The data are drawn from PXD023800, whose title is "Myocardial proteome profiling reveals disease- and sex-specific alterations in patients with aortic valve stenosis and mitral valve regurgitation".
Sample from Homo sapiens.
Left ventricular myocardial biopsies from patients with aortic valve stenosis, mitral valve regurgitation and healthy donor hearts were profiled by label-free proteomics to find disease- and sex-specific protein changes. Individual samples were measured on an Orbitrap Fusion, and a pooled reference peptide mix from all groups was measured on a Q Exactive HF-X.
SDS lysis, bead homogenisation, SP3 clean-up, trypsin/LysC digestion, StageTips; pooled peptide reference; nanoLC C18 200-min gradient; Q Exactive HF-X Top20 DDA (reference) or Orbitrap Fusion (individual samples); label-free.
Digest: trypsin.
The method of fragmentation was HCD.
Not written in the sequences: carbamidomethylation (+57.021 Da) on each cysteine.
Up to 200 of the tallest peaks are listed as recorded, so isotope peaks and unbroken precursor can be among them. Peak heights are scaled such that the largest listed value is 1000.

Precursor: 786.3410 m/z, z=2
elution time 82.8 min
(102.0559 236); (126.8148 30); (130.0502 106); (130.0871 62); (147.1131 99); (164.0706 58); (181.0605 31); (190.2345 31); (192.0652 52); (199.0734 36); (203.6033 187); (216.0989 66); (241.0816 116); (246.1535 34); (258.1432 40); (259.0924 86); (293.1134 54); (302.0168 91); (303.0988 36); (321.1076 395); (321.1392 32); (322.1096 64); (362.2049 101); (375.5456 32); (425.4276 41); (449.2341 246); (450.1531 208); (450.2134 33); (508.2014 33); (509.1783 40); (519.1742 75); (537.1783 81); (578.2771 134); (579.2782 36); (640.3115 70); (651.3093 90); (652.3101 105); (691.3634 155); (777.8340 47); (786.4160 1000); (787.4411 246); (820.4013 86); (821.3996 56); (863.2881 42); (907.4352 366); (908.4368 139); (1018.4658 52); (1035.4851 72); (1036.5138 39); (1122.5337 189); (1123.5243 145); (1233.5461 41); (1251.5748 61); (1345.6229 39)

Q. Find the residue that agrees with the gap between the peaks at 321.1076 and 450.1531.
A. Taking the difference yields 129.0455, in agreement with glutamate (E), residue mass 129.0426.

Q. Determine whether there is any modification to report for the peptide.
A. Yes, report formylation on the N-terminus.

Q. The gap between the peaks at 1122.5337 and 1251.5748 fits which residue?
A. The interval measures 129.0411 and matches glutamate (E), residue mass 129.0426.

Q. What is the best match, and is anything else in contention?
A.
1) (fo)-YEESQSELESSQK (85%)

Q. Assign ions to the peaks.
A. 147.1131 (y1+ +K), 362.2049 (y3+ +SQ), 449.2341 (y4+ +S), 578.2771 (y5+ +E), 691.3634 (y6+ +L), 820.4013 (y7+ +E), 907.4352 (y8+ +S), 1035.4851 (y9+ +Q), 1122.5337 (y10+ +S), 1251.5748 (y11+ +E), 192.0652 (b1+ +(fo)-Y), 321.1076 (b2+ +E), 450.1531 (b3+ +E), 537.1783 (b4+ +S), 130.0871 (y1-NH3+), 258.1432 (y2-NH3+), 1018.4658 (y9-NH3+), 1233.5461 (y11-H2O+), 303.0988 (b2-H2O+), 519.1742 (b4-H2O+), 863.2881 (b7-H2O+), 164.0706 (a1+), 293.1134 (a2+), 777.8340 (p-NH3++), 216.0989 (int SQ), 241.0816 (int EE-H2O), 259.0924 (int EE), 102.0559 (imm. E), 322.1096 (b2+ 13C), 579.2782 (y5+ 13C), 821.3996 (y7+ 13C), 908.4368 (y8+ 13C)